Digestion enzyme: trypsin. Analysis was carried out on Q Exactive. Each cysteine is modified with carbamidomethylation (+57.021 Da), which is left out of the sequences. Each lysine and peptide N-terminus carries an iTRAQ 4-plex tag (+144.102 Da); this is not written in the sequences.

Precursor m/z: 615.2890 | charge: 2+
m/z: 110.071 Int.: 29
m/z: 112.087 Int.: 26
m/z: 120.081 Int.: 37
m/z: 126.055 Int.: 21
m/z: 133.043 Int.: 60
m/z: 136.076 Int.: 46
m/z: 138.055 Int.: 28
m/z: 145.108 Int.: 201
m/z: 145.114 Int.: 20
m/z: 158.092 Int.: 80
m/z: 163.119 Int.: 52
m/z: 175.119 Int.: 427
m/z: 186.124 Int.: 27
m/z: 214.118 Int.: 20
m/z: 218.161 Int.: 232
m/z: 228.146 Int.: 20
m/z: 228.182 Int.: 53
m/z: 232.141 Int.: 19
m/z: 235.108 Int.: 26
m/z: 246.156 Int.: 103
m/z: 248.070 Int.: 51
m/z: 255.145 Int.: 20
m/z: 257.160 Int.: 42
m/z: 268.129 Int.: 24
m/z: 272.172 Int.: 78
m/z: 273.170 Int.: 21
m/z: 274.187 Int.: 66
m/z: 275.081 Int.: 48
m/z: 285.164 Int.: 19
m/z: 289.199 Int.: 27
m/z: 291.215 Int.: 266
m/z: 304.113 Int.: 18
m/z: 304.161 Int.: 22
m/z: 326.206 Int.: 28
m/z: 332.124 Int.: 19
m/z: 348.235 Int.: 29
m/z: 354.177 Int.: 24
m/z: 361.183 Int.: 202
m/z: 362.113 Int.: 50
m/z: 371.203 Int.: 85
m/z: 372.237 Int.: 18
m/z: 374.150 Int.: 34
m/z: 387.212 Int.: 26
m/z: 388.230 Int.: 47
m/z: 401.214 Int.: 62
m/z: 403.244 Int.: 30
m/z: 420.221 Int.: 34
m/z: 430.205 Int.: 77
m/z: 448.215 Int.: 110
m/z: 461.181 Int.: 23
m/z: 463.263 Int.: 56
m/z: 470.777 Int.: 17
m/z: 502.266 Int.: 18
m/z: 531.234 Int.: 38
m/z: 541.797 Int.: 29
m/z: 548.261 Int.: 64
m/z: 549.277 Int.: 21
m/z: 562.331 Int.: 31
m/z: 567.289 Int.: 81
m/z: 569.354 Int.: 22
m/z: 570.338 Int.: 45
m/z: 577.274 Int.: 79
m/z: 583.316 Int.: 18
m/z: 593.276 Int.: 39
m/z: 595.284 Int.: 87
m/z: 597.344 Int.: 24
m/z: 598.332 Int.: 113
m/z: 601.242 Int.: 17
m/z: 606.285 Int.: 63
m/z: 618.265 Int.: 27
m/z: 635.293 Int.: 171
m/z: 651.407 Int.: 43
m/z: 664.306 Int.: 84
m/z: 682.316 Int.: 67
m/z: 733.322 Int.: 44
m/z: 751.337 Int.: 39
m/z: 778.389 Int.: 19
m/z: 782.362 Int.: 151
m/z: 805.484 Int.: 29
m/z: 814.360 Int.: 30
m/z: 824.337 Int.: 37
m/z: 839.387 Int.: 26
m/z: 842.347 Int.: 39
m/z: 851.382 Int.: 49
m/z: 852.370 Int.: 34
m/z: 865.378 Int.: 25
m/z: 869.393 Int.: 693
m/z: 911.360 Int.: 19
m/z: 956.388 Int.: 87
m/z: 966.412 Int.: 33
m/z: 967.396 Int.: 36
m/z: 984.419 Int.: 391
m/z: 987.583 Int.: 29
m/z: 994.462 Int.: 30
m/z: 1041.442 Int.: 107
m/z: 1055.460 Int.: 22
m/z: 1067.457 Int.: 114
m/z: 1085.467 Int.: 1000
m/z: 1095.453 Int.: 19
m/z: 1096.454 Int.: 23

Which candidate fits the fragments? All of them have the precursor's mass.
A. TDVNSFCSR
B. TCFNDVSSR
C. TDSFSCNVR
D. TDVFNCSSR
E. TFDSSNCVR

C. In terms of matched b and y ions, the counts are 6 for A, 4 for B, 16 for C, 6 for D and 10 for E.

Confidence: almost certain, 99%
Identified fragments: 112.087 -> imm R-NH3, 120.081 -> imm F, 133.043 -> imm C(cam), 145.108 -> tag ion, 158.092 -> y1-NH3, 175.119 -> y1, 186.124 -> int NV-CO, 214.118 -> int NV, 218.161 -> a1, 235.108 -> int SF, 246.156 -> b1, 248.070 -> int SC, 257.160 -> y2-NH3, 274.187 -> y2, 275.081 -> int CN, 361.183 -> b2, 362.113 -> int SCN, 371.203 -> y3-NH3, 374.150 -> int CNV, 388.230 -> y3, 420.221 -> a3, 430.205 -> b3-H2O, 448.215 -> b3, 461.181 -> int SCNV, 531.234 -> y4-NH3, 548.261 -> y4, 567.289 -> a4, 577.274 -> b4-H2O, 595.284 -> b4, 606.285 -> p-H2O²⁺, 618.265 -> y5-NH3, 635.293 -> y5, 664.306 -> b5-H2O, 682.316 -> b5, 782.362 -> y6, 824.337 -> b6-H2O, 842.347 -> b6, 851.382 -> y7-H2O, 852.370 -> y7-NH3, 869.393 -> y7, 956.388 -> b7, 966.412 -> y8-H2O, 967.396 -> y8-NH3, 984.419 -> y8, 1055.460 -> b8